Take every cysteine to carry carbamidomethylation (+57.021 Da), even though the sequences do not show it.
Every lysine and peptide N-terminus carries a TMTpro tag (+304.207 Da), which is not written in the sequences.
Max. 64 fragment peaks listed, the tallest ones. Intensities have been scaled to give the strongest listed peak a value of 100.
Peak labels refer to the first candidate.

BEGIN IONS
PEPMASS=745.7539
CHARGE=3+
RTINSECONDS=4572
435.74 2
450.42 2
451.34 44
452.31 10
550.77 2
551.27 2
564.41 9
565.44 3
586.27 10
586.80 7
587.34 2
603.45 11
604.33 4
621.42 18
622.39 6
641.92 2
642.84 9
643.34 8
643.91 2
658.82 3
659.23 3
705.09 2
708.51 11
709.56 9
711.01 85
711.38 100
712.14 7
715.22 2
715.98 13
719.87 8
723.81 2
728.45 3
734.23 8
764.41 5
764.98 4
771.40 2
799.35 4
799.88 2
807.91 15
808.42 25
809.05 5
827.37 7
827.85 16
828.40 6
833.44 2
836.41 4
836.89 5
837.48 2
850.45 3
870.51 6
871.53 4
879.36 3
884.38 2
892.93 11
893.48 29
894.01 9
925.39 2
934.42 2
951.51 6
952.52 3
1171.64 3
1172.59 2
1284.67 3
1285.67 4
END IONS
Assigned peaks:
451.34 → y1
452.31 → y1 M+1
564.41 → y2
565.44 → y2 M+1
586.27 → b9++ or b3-NH3
603.45 → b3 or y3-H2O
621.42 → y3
622.39 → y3 M+1
642.84 → b10++
708.51 → y4
764.41 → b12++
807.91 → b13++ or y13-H2O++
870.51 → b6
871.53 → b6 M+1
892.93 → b15++
951.51 → y6
952.52 → y6 M+1
1171.64 → b9
1284.67 → b10
Possible peptides:
1. GLQPAVDDAIDQSGIK [secure]
Chemical formula: C85[13C]14H165N21[15N]4O32; Calculated mass: 2234.2404 Da; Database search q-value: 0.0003; Source protein: Zinc ABC transporter, periplasmic-binding protein ZnuA (KY5_2610, A0A291Q7W1); Protein's organism: Streptomyces formicae; Observed mass: 2234.240 Da; Stretches of unproven order: G1-V6, D7-A9, D11-Q12

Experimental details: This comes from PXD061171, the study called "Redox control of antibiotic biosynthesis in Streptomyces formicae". The sample under study is from Streptomyces formicae. Sample conditions: material: whole-cell biomass; medium: SFM agar; time: 5 days growth. Protease: trypsin. Data were collected with CID fragmentation on Orbitrap Eclipse. Fragment masses are of low resolution, good to about 0.5 m/z.